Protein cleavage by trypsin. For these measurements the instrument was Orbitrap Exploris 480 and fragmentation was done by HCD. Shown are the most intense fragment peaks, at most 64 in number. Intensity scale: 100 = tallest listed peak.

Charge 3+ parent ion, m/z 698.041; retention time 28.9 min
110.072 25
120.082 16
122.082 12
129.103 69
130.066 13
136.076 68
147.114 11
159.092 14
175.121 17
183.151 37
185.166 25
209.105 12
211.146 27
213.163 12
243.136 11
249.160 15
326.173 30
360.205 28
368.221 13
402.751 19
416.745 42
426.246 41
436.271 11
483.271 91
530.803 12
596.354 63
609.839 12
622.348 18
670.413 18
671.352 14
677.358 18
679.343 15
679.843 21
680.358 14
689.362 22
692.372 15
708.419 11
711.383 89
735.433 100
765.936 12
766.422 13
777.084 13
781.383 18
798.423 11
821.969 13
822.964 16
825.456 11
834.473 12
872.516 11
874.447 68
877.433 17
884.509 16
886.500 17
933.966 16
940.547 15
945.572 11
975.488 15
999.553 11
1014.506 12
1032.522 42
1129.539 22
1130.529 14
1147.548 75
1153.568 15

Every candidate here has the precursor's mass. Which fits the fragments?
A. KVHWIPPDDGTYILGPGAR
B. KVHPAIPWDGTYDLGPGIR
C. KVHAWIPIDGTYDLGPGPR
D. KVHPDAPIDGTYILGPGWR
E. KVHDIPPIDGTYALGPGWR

Best fit: C
Matched b and y ion counts: 1 for A, 2 for B, 18 for C, 1 for D and 1 for E.

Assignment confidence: secure, 99%
Fragment assignments: 175.121 = y1, 426.246 = y4, 483.271 = y5, 596.354 = y6, 711.383 = y7, 874.447 = y8, 975.488 = y9, 1032.522 = y10, 1147.548 = y11, 679.343 = y13++, 436.271 = b4, 622.348 = b5, 735.433 = b6, 368.221 = b6++, 416.745 = b7++, 945.572 = b8, 530.803 = b9++, 609.839 = b11++, 1014.506 = y10-H2O, 1129.539 = y11-H2O, 1130.529 = y11-NH3, 211.146 = b2-NH3, 692.372 = p-NH3+++, 209.105 = internal-HA, 326.173 = internal-PID, 110.072 = H immonium, 136.076 = Y immonium, 159.092 = W immonium, 679.843 = y13++ M+1